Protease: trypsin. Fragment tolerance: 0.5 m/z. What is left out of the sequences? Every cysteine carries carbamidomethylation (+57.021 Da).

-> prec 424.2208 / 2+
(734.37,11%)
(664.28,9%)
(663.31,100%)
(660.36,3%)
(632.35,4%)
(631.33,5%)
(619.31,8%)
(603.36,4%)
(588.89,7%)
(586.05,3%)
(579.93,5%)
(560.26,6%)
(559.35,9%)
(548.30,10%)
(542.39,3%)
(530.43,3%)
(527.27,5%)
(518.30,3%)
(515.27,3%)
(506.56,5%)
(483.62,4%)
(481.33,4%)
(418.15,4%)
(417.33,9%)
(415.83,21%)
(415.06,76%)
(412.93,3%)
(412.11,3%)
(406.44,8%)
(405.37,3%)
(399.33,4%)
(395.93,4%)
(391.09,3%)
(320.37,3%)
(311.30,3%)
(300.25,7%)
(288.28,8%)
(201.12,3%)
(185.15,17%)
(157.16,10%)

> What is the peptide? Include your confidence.
1. LADMELR (99%)

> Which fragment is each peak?
  288.28 y2
  417.33 y3
  548.30 y4
  663.31 y5
  734.37 y6
  185.15 b2
  300.25 b3
  560.26 b5
  399.33 y3-H2O
  157.16 a2 or y1-H2O
  415.06 precursor-H2O++
  664.28 y5 M+1

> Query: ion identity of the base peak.
You are looking at y5 at m/z 663.31, which corresponds to the last 5 residues (DMELR), charge 1+.

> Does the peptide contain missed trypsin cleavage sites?
It has none.